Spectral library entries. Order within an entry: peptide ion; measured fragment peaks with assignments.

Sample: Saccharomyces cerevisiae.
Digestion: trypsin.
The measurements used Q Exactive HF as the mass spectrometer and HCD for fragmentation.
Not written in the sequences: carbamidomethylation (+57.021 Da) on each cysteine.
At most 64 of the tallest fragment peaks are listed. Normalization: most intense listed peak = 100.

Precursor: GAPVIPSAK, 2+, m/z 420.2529
110.072 -> I=34; 116.071 -> I=12; 120.081 -> I=31; 129.066 -> I=18 b2; 129.103 -> I=100 y1-H2O
130.087 -> I=42 y1-NH3; 131.082 -> I=16; 136.076 -> I=19; 143.118 -> I=12; 147.113 -> I=59 y1
158.093 -> I=9; 161.092 -> I=8; 169.134 -> I=86; 171.077 -> I=20; 173.129 -> I=14
175.119 -> I=30; 183.149 -> I=19; 185.093 -> I=10; 187.144 -> I=50; 189.087 -> I=7
197.129 -> I=79; 200.140 -> I=7 y2-H2O; 201.123 -> I=17 y2-NH3; 211.144 -> I=12; 212.238 -> I=8
215.139 -> I=10; 218.150 -> I=12 y2; 226.155 -> I=8; 230.115 -> I=9; 233.128 -> I=7
244.166 -> I=19; 253.094 -> I=12; 260.198 -> I=10; 274.103 -> I=8; 305.182 -> I=10 y3
310.213 -> I=18 int(PVI); 324.146 -> I=17; 340.188 -> I=7; 341.711 -> I=7; 356.224 -> I=73 y7^2
366.178 -> I=17; 383.216 -> I=7; 384.224 -> I=13 y4-H2O; 402.235 -> I=97 y4; 432.263 -> I=9
451.519 -> I=8; 479.262 -> I=8; 486.293 -> I=40; 497.310 -> I=10 y5-H2O; 510.340 -> I=7
515.319 -> I=80 y5; 543.289 -> I=9; 566.294 -> I=22; 569.321 -> I=16; 579.289 -> I=13
580.300 -> I=11; 614.388 -> I=47 y6; 625.368 -> I=16; 649.367 -> I=8; 671.384 -> I=10
682.418 -> I=11; 711.440 -> I=17 y7; 738.331 -> I=11; 771.453 -> I=7
Estimated confidence: 99%